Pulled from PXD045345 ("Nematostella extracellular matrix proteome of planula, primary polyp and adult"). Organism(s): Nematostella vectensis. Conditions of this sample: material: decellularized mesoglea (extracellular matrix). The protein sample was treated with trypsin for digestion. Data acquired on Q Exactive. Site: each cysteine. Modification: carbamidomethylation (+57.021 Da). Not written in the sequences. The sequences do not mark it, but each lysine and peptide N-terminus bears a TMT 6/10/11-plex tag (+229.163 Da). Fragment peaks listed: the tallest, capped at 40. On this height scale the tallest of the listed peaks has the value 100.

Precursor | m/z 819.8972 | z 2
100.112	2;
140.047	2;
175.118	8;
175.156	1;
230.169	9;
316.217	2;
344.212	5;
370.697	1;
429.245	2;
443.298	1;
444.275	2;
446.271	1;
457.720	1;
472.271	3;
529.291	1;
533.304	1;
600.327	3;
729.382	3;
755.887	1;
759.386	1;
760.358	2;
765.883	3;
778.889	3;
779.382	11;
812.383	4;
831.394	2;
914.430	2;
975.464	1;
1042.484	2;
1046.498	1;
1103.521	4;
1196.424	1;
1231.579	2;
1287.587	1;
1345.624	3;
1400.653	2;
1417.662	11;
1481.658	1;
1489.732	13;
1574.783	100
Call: NQGACAM[Oxidation]QSTGIR
Probability: 0.90
Mods: oxidation on M7
Error: -1.1 ppm
Matched intensity: 25%
Bonds covered: 9 of 12
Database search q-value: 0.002
Observed mass: 1637.780 Da
Residues whose order the peaks leave open: M7-Q8, T10-I12
Marked peaks: 230.169 is intact tag; 175.118 is y(1); 344.212 is b(1); 1103.521 is y(11)-CH4SO; 472.271 is b(2); 600.327 is b(4); 1231.579 is y(12)-CH4SO; 760.358 is b(5); 831.394 is b(6); 316.217 is a(1); 429.245 is y(4)-NH3; 444.275 is a(2); 1042.484 is b(8)-CH4SO; 914.430 is b(7)-CH4SO; 975.464 is y(9)-CH4SO; 1046.498 is y(10)-CH4SO; 529.291 is b(3); 533.304 is y(5); 1287.587 is b(11)-CH4SO; 446.271 is y(4)